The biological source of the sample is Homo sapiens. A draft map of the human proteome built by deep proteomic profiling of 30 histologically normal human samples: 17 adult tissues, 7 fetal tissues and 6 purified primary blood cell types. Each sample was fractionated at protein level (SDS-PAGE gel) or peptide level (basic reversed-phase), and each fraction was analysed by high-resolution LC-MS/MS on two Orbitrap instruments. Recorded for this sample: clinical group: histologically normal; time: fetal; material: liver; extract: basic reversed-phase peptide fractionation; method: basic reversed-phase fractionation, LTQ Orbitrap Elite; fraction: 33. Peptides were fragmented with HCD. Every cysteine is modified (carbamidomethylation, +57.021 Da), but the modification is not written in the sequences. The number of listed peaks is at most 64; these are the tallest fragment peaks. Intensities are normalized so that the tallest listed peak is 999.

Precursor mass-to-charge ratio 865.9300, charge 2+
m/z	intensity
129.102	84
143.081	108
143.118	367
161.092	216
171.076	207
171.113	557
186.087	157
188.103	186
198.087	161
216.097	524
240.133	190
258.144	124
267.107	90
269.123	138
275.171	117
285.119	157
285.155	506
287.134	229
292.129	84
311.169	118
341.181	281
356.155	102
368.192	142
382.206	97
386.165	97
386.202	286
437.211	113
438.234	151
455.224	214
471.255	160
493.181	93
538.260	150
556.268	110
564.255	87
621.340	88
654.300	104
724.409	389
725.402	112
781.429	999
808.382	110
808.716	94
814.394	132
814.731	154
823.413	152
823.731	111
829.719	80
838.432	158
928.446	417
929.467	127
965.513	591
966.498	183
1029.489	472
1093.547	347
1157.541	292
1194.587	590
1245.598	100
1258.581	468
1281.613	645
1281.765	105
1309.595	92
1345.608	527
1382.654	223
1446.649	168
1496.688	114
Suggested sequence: VANTSTQTM(+15.99)GPRPAAAAA [0.90]
PTMs: oxidation on M9
Calculated mass: 1729.8417 Da
Precursor error: +2.1 ppm
Share of listed intensity explained: 37%
Protein's organism: Homo sapiens
Neutral mass: 1729.845 Da
Order not shown by the fragments: V1-A2, S5-M9, P11-R12, P13-A16
Ions assigned: 161.092 [y2], 471.255 [y6], 724.409 [y8], 781.429 [y9], 171.113 [b2], 285.155 [b3], 386.202 [b4], 143.081 [y2-H2O], 965.513 [y11-CH4SO], 368.192 [b4-H2O], 455.224 [b5-H2O], 556.268 [b6-H2O], 143.118 [a2], 240.133 [int(PAA)], 269.123 [int(ANT-H2O)], 287.134 [int(ANT)], 311.169 [int(PAAA)], 382.206 [int(PAAAA)]